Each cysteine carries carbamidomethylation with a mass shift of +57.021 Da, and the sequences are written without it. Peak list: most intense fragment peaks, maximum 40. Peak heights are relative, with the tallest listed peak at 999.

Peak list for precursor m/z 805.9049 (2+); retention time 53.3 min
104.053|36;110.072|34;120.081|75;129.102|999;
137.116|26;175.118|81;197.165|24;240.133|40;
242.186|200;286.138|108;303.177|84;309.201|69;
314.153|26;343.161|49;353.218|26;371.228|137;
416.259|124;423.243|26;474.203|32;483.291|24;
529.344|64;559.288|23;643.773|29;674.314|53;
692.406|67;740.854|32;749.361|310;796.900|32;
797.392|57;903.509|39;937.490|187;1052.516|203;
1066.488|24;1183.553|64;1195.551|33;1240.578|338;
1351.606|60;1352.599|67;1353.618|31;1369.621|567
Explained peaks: 1369.621 -> y11, 1240.578 -> y10, 749.361 -> y12 2+, 1052.516 -> y8, 242.186 -> b2, 937.490 -> y7, 371.228 -> b3, 416.259 -> y3, 303.177 -> y2, 175.118 -> y1, 692.406 -> y5, 1352.599 -> y11-NH3, 1183.553 -> y9, 529.344 -> y4, 1351.606 -> y11-H2O, 797.392 -> precursor-NH3 2+, 674.314 -> b6, 104.053 -> immonium M, 1195.551 -> b10, 796.900 -> precursor-H2O 2+, 740.854 -> y12-NH3 2+, 353.218 -> b3-H2O, 559.288 -> b5
Shortlist:
1. IKEGMDMNYIIQR [high]
Chemical formula: C69H115N19O21S2; Theoretical neutral mass: 1609.7956 Da; Mass error: -0.2 ppm; Explained intensity: 63%; Bonds covered: 11 of 12; Residues whose order the peaks leave open: M7-N8

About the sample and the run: The biological source of the sample is Homo sapiens. Experimental condition: extract: whole proteome; method: triplex SILAC (light/medium/heavy), basic reversed-phase fractionation, Q Exactive; silac mix: light lenalidomide 1 uM, medium lenalidomide 10 uM, heavy DMSO; fraction: 09. The protein sample was treated with trypsin for digestion. The experiment used HCD for fragmentation.